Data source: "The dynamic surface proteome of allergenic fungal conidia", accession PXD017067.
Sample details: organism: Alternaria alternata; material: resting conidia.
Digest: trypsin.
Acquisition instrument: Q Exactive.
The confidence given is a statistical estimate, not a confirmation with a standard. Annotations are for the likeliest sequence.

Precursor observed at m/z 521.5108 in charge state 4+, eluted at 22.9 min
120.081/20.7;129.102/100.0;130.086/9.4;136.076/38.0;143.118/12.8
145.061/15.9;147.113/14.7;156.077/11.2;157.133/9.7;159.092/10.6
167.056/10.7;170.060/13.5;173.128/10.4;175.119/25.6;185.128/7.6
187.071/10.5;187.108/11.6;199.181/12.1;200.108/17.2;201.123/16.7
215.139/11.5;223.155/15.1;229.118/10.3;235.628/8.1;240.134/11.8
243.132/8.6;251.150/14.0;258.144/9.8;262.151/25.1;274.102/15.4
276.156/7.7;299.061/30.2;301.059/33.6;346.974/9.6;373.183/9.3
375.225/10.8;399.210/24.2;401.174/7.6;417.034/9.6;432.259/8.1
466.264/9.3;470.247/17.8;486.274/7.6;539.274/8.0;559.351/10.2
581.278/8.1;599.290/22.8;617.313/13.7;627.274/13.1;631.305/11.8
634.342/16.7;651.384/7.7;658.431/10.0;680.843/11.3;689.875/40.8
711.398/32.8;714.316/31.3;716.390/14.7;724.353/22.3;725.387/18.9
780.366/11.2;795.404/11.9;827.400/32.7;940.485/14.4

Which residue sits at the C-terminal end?
Arginine [R].

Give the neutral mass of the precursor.
Subtract 1.00728 from the m/z and multiply the result by 4: 2082.014 Da.

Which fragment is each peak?
175.119 → y1 +R
262.151 → y2 +S
399.210 → y3 +H
200.108 → y3++
470.247 → y4 +A
235.628 → y4++
599.290 → y5 +E
714.316 → y6 +D
827.400 → y7 +I
940.485 → y8 +I
539.274 → y9++ +H
145.061 → b2 +SG
274.102 → b3 +E
581.278 → y5-H2O
136.076 → imm(Y)

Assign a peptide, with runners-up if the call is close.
{"SGEYKVDNLHIIDEAHSR": "99%"}

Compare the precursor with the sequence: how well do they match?
m/z (calc) = 521.5105; error = +0.5 ppm.

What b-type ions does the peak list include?
b2 and b3.